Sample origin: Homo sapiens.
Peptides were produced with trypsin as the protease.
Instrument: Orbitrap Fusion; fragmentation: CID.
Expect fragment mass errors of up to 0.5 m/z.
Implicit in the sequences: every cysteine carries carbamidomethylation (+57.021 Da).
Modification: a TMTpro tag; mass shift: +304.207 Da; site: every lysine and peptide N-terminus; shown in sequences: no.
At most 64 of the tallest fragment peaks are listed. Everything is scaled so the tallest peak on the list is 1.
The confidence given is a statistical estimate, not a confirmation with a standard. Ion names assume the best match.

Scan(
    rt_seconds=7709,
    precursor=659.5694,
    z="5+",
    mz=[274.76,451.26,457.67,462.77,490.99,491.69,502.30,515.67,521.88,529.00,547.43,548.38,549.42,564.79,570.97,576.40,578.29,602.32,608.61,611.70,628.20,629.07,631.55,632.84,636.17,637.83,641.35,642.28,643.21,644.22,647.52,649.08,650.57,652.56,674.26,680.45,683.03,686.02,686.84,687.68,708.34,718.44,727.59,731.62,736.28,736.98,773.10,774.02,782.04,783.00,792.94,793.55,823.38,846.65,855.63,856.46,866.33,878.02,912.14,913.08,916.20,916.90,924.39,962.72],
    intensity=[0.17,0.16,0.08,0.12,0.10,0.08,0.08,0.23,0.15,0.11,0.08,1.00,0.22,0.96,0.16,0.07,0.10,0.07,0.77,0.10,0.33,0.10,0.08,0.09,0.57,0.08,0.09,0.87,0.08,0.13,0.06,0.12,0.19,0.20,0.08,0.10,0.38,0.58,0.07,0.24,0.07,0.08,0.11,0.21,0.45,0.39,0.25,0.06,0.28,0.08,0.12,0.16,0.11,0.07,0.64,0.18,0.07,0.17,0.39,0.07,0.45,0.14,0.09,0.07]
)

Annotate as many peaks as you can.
[(451.26, "y1 +K"), (548.38, "y2 +P"), (274.76, "y2^2"), (686.02, "y6^2"), (792.94, "y8^2 +IT"), (578.29, "y9^3 +F"), (576.40, "b5^2"), (731.62, "b7^2 +YF"), (782.04, "b8^2 +T"), (855.63, "b9^2 +F"), (912.14, "b10^2 +I"), (962.72, "b11^2 +T"), (878.02, "b14^3 +DCK"), (916.20, "b15^3 +D"), (773.10, "b8-H2O^2"), (846.65, "b9-H2O^2"), (549.42, "y2 M+1")]

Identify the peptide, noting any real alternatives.
KIGDEYFTFITDCKDPK (0.99)

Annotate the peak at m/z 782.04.
It is b8^2 at m/z 782.04: the first 8 residues (KIGDEYFT), charge 2+.

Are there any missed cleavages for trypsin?
Missed after K1 and K14; count 2.

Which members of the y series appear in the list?
y1, y2, y6, y8 and y9.

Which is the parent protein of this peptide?
T-complex protein 1 subunit gamma (CCT3, P49368), residues 354 to 370.